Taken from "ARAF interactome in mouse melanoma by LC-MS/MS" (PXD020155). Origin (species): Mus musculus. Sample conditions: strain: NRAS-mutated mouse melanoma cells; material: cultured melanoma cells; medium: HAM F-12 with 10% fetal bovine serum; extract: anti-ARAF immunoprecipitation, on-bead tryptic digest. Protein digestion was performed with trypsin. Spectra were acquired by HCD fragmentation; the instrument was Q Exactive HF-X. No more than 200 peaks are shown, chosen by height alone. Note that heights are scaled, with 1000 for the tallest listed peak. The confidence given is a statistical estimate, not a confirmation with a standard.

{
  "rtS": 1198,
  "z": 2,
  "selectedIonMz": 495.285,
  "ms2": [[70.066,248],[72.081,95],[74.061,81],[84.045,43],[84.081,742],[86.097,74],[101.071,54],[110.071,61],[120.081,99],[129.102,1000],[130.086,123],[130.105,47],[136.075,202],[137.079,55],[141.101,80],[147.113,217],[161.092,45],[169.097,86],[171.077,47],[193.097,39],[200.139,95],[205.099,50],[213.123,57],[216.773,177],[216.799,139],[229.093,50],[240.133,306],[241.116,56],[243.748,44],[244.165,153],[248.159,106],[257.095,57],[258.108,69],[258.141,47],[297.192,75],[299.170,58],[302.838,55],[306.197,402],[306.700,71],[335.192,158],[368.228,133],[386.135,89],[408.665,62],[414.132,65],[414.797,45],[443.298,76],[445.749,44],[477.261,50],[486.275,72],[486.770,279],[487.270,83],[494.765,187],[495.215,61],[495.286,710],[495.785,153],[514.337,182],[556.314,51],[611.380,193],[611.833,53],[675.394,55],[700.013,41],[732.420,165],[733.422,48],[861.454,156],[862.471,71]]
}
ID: KEGLQVSTK
Estimated probability: 0.99
Modifications: none
Calculated mass: 988.5553 Da
Matched intensity: 57%
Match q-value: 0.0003
Protein match: Mediator of RNA polymerase II transcription subunit 12 (Med12, A2AGH6)
Protein positions: 1675-1683
Neutral mass: 988.555 Da
Stretches of unproven order: L4-Q5
Annotation:
- 72.081: immonium V
- 74.061: immonium T
- 84.045: immonium E-H2O
- 84.081: immonium K-NH3
- 86.097: immonium L/I
- 101.071: immonium Q
- 129.102: y1-H2O
- 130.086: y1-NH3
- 130.105: y1-H2O isotope
- 147.113: y1
- 240.133: b2-H2O
- 241.116: b2-NH3
- 248.159: y2
- 258.141: b2
- 299.170: internal GLQ
- 335.192: y3
- 486.275: precursor-H2O(2+)
- 486.770: precursor-NH3(2+)
- 487.270: precursor-NH3(2+) isotope
- 495.286: precursor(2+)
- 495.785: precursor(2+) isotope
- 556.314: b5
- 675.394: y6
- 732.420: y7
- 733.422: y7 isotope
- 861.454: y8